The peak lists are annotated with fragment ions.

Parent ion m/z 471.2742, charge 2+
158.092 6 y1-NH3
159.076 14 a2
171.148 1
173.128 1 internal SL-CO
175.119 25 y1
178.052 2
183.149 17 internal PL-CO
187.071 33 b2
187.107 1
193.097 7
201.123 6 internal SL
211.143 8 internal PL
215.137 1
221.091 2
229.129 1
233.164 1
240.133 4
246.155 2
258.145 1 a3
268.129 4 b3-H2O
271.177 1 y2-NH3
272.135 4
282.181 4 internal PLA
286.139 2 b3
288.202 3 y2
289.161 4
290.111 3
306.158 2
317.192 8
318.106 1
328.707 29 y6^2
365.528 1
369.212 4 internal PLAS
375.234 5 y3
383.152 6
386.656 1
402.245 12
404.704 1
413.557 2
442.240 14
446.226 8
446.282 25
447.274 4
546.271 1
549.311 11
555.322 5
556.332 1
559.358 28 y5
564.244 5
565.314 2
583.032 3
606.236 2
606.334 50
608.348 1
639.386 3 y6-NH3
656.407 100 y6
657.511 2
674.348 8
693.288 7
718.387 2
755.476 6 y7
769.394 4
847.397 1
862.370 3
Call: GEVPLASLR
Assignment confidence: 0.99
Mods: none
Formula: C41H72N12O13
Error: -0.4 ppm
Share of listed intensity explained: 57%
Backbone bonds with an ion: 6 of 8
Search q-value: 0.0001
Measured neutral mass: 940.534 Da
Residues the ladder does not order: G1-E2, L5-A6

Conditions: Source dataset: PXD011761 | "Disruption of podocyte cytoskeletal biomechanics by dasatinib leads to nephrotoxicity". The sample was obtained from Mus musculus. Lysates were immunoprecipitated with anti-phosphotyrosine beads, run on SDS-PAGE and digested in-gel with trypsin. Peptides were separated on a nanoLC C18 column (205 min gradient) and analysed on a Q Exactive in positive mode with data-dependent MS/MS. The sample: strain: conditionally immortalized mouse podocyte line; material: differentiated podocytes (cultured cells); treatment: dasatinib; dose: 2 µM; time: 1 h treatment; extract: phosphotyrosine immunoprecipitation, in-gel trypsin digest. Peptides were produced with trypsin as the protease. Data acquired on Q Exactive.